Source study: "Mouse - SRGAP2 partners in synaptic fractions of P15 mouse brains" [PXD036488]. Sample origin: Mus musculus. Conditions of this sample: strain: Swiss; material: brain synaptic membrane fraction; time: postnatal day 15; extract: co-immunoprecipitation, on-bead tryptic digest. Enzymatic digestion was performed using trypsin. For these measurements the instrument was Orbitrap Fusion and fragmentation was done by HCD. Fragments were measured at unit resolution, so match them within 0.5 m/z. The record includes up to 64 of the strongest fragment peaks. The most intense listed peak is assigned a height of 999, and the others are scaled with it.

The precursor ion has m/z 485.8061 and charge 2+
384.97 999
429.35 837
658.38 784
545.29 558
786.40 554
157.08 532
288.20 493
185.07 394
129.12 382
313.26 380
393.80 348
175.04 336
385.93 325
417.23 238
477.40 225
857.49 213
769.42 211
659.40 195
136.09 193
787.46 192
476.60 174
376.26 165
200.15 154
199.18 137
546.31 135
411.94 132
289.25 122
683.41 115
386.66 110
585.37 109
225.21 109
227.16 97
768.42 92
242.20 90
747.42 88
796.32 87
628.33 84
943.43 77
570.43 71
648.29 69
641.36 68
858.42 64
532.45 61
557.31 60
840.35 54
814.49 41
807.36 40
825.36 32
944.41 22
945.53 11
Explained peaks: 157.08 is a2 or y1-H2O, 175.04 is y1, 185.07 is b2, 288.20 is y2, 313.26 is b3, 393.80 is y6++, 417.23 is y3, 429.35 is y7++, 476.60 is precursor-H2O++, 545.29 is y4, 546.31 is y4 M+1, 641.36 is y5-NH3, 658.38 is y5, 659.40 is y5 M+1, 683.41 is b6, 768.42 is y6-H2O or a7, 769.42 is y6-NH3, 786.40 is y6, 787.46 is y6 M+1, 796.32 is b7, 840.35 is y7-NH3, 857.49 is y7, 858.42 is y7 M+1
Best candidate: LAQLKELR
Confidence: 0.99
Other candidates: none close
Mods: none
Theoretical neutral mass: 969.5971 Da
Cleavages seen: 7 of 7
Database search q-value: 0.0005
Organism: Mus musculus
Observed mass: 969.598 Da
Residues the ladder does not order: none